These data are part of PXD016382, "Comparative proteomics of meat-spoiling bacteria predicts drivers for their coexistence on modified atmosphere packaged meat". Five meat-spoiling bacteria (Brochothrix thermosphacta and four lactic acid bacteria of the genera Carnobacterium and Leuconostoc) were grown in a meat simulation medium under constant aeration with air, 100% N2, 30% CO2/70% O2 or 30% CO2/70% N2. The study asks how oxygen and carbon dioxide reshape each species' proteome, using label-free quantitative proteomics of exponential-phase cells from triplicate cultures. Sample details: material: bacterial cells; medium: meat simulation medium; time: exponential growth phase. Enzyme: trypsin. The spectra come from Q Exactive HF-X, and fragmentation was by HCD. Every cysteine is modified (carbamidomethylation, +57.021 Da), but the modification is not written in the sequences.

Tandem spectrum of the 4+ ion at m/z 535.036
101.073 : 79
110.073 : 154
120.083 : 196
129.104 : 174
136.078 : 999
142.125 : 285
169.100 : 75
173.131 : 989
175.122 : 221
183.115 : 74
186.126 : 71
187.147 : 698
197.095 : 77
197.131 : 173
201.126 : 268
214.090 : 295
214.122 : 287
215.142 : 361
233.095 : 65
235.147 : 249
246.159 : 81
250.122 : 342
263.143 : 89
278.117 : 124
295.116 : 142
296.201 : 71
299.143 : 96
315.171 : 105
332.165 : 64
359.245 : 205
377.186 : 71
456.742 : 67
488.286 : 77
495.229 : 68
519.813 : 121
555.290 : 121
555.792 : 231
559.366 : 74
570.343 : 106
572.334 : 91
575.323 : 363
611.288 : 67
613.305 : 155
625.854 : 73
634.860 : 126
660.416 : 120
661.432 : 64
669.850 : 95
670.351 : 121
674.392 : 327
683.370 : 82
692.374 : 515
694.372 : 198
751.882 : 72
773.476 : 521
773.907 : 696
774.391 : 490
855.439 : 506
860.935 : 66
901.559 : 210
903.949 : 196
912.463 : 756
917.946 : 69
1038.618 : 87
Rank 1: ITVNYYDETHKVVSELAR (secure)
PTMs: none; Explained intensity: 68%; From protein: Phosphoesterase (CKN69_12920, A0A2R8A1R2); Observed mass: 2136.115 Da
Fragment assignments: y1 at 175.122, y2 at 246.159, y3 at 359.245, y4 at 488.286, y5 at 575.323, y6 at 674.392, y8 at 901.559, y9 at 1038.618, y9^2+ at 519.813, y10^2+ at 570.343, y11^2+ at 634.860, y12^2+ at 692.374, y13^2+ at 773.907, y14^2+ at 855.439, y15^2+ at 912.463, b2 at 215.142, y11-H2O^2+ at 625.854, y12-H2O^2+ at 683.370, y15-NH3^2+ at 903.949, b2-H2O at 197.131, b3-H2O at 296.201, a2 at 187.147, int. TV-CO at 173.131, int. TV-H2O at 183.115, int. VN-CO at 186.126, int. TV at 201.126, int. VN at 214.122, int. NY-CO at 250.122, int. NY at 278.117, int. TVN at 315.171, int. VNY at 377.186, imm H at 110.073, imm Y at 136.078